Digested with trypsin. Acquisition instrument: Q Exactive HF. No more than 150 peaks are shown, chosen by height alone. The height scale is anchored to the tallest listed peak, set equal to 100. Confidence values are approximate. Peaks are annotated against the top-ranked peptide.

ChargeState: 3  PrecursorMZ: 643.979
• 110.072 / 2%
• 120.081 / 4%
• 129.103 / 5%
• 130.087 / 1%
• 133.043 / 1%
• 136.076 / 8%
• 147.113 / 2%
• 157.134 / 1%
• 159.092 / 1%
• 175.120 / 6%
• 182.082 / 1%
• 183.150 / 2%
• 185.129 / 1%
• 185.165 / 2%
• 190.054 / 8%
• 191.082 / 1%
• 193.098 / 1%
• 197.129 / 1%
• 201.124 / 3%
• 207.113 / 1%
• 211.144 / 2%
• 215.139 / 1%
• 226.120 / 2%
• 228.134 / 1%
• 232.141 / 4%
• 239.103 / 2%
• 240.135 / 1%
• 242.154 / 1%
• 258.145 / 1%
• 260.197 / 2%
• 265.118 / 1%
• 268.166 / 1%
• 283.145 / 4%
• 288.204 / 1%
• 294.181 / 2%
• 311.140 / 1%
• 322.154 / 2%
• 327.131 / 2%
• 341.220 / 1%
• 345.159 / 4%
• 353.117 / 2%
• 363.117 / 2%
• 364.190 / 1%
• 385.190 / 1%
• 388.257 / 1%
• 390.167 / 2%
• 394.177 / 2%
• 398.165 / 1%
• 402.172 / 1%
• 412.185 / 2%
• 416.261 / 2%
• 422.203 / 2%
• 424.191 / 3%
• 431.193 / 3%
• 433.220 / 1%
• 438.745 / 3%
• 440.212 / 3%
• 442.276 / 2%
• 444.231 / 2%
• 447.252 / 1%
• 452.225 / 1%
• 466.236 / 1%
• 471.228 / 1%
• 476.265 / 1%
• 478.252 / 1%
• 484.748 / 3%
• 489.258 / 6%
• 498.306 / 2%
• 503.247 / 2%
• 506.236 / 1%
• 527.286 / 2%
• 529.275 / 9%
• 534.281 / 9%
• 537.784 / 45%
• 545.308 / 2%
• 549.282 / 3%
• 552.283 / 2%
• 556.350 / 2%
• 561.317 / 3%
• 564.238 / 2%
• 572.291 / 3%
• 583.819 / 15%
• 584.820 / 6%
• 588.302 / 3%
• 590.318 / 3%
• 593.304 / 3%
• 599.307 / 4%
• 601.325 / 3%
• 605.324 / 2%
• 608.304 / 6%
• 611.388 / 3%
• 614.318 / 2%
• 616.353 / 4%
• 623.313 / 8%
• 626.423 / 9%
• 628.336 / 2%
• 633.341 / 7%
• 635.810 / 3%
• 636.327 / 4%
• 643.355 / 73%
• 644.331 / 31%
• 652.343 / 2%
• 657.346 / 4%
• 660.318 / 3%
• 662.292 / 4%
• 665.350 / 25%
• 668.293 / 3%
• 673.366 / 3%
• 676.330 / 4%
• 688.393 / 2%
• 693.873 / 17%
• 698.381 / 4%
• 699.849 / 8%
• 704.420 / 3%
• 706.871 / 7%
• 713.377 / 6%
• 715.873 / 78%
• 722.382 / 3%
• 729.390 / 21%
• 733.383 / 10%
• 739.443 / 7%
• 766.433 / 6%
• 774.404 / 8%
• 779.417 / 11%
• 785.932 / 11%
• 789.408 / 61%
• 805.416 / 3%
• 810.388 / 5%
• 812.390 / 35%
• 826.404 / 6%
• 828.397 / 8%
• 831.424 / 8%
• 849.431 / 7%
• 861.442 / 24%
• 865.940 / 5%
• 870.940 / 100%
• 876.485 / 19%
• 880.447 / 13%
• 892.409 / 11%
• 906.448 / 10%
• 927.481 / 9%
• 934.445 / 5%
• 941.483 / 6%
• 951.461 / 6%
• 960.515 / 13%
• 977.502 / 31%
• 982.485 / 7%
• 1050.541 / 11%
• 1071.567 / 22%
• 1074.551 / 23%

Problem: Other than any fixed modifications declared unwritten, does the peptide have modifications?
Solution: Modified: yes (acetylation on the N-terminus and oxidation on M1).

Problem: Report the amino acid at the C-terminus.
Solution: R, arginine.

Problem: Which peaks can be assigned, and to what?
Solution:
mz,ion
120.081,F immonium
136.076,Y immonium
175.120,y1
190.054,b1
232.141,y2
265.118,internal TY
283.145,internal YF-CO
311.140,internal YF
353.117,b2
364.190,internal TYV
394.177,internal YFT-H2O
412.185,internal YFT
484.748,y9++
529.275,y5
534.281,y10++
583.819,y11++
608.304,b9++
665.350,y12++
706.871,y13-H2O++
715.873,y13++
789.408,y14++
812.390,y8
870.940,y15++
951.461,y9-NH3
1050.541,y10-NH3

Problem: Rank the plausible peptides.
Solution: (+42.01)-M(+15.99)YFTYVVRPGEAPEGR [99%]

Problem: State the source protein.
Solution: GAPM1a (BN1205_046950, B9PUL4, Toxoplasma gondii), residues 1 to 16.

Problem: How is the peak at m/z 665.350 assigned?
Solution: Ion: y12++. m/z: 665.350. Corresponds to the last 12 residues (YVVRPGEAPEGR), charge 2+.